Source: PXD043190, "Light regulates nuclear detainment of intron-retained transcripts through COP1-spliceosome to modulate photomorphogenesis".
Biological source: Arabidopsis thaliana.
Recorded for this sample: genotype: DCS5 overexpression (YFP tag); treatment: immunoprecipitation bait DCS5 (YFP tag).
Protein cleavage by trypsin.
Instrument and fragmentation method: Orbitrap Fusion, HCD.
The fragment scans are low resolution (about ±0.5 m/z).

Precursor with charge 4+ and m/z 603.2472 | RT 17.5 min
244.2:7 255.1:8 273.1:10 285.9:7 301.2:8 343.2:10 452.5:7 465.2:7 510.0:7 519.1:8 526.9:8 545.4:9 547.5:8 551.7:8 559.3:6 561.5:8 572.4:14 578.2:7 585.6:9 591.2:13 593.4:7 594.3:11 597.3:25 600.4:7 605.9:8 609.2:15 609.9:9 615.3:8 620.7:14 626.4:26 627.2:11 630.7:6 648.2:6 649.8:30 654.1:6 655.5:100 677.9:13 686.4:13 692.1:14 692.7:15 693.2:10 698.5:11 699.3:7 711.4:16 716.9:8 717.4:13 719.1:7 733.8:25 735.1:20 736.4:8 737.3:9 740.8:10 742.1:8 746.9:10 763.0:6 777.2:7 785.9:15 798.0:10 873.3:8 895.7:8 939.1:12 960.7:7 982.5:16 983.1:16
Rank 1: SSSGQSSGYSQHGSGSGHSSGYGQH
Posterior probability: 0.99
Other candidates: n/a
Modified residues: none | Share of listed intensity explained: 32% | Cleavages seen: 7 of 24 | Protein match: Hornerin (HRNR, Q86YZ3) | Position in protein: 236-260 | Taxon: Homo sapiens | Neutral mass: 2408.960 Da | Order not fixed by the main ion series: S1-Q5, G8-Q11, G13-H18, S20-H25
Peak annotations:
- b3-H2O, 244.2
- b4-H2O, 301.2
- b12++ or y18+++, 597.3
- y13-H2O++, 600.4
- y13++, 609.2
- y6, 648.2
- y20+++, 655.5
- y14++, 677.9
- y7-H2O or y22+++, 717.4
- y7, 735.1
- y18++, 895.7
- y19++, 939.1
- y20++, 982.5